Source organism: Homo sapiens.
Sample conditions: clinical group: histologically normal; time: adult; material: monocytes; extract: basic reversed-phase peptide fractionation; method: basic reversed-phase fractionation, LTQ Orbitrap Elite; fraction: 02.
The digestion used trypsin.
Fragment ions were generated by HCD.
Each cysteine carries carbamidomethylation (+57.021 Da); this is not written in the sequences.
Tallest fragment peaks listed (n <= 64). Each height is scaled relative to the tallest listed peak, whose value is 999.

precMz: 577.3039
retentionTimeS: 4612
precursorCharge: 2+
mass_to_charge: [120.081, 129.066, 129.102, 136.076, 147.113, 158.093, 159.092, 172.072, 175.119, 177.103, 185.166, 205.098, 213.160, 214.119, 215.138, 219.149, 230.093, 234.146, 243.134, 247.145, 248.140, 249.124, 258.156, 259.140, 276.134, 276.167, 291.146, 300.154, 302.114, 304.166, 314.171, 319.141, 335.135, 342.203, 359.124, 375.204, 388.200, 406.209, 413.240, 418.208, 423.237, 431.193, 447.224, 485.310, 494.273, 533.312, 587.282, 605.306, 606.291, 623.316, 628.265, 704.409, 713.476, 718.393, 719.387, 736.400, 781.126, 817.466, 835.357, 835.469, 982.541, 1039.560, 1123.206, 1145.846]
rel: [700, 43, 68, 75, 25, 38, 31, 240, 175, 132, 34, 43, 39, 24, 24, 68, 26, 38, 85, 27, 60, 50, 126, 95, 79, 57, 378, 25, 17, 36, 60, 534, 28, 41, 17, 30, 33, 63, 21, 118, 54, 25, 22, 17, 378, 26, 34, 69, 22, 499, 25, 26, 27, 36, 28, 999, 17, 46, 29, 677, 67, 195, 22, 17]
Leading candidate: [Carbamyl]-AGFVIEAFTR [99%]
PTMs: carbamylation on the N-terminus
Formula: C53H80N14O15
Explained intensity: 87%
Bond coverage: 9 of 9
Protein match: Protein-L-histidine N-pros-methyltransferase (METTL9, Q9H1A3)
Position in protein: 283-292
Species: Homo sapiens
Order not shown by the fragments: none
What each peak is:
immonium F 120.081
y1-NH3 158.093
b2 172.072
y1 175.119
GF-CO internal 177.103
VI-CO internal 185.166
GF internal 205.098
VI internal 213.160
IE-CO internal 215.138
FV-CO internal 219.149
IE internal 243.134
FV internal 247.145
FT internal 249.124
y2-H2O 258.156
y2-NH3 259.140
y2 276.167
a3 291.146
GFV internal 304.166
IEA internal 314.171
b3 319.141
VIE internal 342.203
y3-NH3 406.209
VIEA internal 413.240
b4 418.208
y3 423.237
y4 494.273
y5-H2O 605.306
y5-NH3 606.291
y5 623.316
y6-H2O 718.393
y6 736.400
y7-H2O 817.466
y7 835.469
y8 982.541
y9 1039.560